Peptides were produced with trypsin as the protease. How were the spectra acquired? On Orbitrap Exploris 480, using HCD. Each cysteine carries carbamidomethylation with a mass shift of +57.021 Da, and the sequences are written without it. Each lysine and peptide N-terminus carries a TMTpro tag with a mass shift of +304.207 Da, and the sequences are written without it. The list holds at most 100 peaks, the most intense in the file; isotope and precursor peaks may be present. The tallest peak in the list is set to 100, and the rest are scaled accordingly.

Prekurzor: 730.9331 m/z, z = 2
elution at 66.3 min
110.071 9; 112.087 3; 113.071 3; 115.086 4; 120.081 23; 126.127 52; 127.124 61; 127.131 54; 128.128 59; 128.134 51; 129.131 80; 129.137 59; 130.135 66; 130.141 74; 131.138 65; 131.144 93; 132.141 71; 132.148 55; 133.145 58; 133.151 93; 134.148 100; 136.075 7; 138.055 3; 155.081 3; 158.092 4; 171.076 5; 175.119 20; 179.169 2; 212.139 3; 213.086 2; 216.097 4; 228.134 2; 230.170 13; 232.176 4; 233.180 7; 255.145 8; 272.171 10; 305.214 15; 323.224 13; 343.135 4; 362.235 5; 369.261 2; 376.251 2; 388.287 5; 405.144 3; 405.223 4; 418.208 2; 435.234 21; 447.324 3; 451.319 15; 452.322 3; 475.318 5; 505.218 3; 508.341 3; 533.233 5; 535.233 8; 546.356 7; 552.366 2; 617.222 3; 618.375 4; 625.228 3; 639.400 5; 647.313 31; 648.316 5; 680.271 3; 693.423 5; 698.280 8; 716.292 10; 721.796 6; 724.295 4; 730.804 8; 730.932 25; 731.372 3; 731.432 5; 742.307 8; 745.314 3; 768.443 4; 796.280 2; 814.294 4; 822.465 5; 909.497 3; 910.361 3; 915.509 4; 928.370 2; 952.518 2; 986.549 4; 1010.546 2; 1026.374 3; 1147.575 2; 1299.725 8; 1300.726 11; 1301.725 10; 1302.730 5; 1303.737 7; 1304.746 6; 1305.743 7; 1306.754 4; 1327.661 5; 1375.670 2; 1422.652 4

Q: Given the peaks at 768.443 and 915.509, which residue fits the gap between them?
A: Measured gap 147.066 versus residue mass 147.068: a match to phenylalanine (F).

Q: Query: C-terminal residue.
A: Lysine [K].

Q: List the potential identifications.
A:
1. GLAFESTK, probability 0.99

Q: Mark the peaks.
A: 451.319 = y1 +K | 552.366 = y2 +T | 639.400 = y3 +S | 768.443 = y4 +E | 915.509 = y5 +F | 986.549 = y6 +A | 362.235 = b1 +G | 475.318 = b2 +L | 546.356 = b3 +A | 693.423 = b4 +F | 822.465 = b5 +E | 909.497 = b6 +S | 1010.546 = b7 +T | 447.324 = a2 | 730.932 = precursor++ | 120.081 = immonium F | 305.214 = intact tag | 126.127 = reporter ion | 127.124 = reporter ion | 127.131 = reporter ion | 128.128 = reporter ion | 128.134 = reporter ion | 129.131 = reporter ion | 129.137 = reporter ion | 130.135 = reporter ion | 130.141 = reporter ion | 131.138 = reporter ion | 131.144 = reporter ion | 132.141 = reporter ion | 132.148 = reporter ion | 133.145 = reporter ion | 133.151 = reporter ion | 134.148 = reporter ion | 452.322 = y1 13C | 731.432 = precursor++ 13C

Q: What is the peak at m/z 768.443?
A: Ion y4 is the peak at m/z 768.443: the last 4 residues (ESTK), charge 1+.